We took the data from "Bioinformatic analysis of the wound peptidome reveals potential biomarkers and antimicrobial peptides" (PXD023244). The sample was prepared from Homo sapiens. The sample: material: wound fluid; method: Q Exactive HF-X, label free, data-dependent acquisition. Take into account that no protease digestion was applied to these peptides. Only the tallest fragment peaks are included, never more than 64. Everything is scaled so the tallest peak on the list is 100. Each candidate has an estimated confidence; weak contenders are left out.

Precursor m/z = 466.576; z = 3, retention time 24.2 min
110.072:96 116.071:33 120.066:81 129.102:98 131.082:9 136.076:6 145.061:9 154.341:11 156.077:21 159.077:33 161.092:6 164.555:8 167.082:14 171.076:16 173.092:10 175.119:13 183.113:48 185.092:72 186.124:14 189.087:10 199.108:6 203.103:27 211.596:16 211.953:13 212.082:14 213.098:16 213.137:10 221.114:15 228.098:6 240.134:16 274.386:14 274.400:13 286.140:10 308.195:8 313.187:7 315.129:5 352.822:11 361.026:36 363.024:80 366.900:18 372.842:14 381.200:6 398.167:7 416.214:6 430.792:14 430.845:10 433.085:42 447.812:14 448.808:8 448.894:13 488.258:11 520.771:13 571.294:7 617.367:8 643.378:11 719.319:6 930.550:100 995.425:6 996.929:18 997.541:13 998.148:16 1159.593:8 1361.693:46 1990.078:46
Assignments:
m/z 120.066: y1
m/z 131.082: a2
m/z 159.077: b2
m/z 203.103: y2-H2O
m/z 221.114: y2
m/z 313.187: b6-H2O++
m/z 416.214: b4
m/z 488.258: b10++
m/z 643.378: b6
m/z 1159.593: b12-H2O
Ranked matches:
1. TGKEKVTSGSTTTT | 0.90
Mods: none
Share of listed intensity explained: 15%
Bonds covered: 6 of 13
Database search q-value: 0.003
From protein: Fibrinogen alpha chain (FGA, P02671)
Position in protein: 444-457
Taxon: Homo sapiens
Precursor neutral mass: 1396.706 Da
Order taken from the database: T1-G2, K3-E4, K5-V6, T7-S10